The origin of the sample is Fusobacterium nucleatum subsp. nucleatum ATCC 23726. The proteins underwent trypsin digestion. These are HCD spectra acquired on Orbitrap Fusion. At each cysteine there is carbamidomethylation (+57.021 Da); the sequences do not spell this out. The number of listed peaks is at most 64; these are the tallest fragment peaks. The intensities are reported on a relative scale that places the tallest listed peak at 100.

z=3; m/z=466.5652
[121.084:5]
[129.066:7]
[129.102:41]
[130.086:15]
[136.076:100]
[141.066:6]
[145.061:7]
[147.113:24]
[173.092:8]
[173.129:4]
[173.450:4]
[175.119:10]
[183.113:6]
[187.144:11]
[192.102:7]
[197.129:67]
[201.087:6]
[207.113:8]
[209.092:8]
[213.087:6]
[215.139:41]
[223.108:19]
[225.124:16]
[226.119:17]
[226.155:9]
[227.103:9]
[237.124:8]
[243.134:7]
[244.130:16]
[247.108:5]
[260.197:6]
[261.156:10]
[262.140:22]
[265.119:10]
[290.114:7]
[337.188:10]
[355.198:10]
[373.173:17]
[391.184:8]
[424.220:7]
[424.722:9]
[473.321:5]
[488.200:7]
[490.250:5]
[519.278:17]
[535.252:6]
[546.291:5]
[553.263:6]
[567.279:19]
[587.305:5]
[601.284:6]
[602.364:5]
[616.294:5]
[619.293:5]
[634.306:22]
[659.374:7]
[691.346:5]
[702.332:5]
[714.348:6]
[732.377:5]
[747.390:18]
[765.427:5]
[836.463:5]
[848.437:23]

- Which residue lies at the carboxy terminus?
  Residue: lysine (K).

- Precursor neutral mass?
  Taking the proton mass 1.00728 off the m/z and then multiplying by 3 gives 1396.674 Da.

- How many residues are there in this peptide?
  12 residues long.

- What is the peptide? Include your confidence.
  * ELGSYTLDKEDK [secure]

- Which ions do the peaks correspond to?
  129.102 [y1-H2O], 130.086 [y1-NH3], 136.076 [imm Y], 145.061 [int. GS], 147.113 [y1], 215.139 [a2], 225.124 [b2-H2O], 237.124 [int. YT-CO], 243.134 [b2], 244.130 [y2-H2O], 247.108 [int. YT-H2O], 262.140 [y2], 265.119 [int. YT], 373.173 [y3-H2O], 391.184 [y3], 424.722 [y7(2+)], 488.200 [int. DKED], 519.278 [y4], 616.294 [y5-H2O], 634.306 [y5], 747.390 [y6], 848.437 [y7]
Probably co-isolated: KPEPDFEEYNK, charge 3, m/z 465.89; its peaks: 226.155 [b2], 261.156 [y2], 355.198 [b3], 424.220 [y3], 553.263 [y4], 567.279 [b5], 714.348 [b6]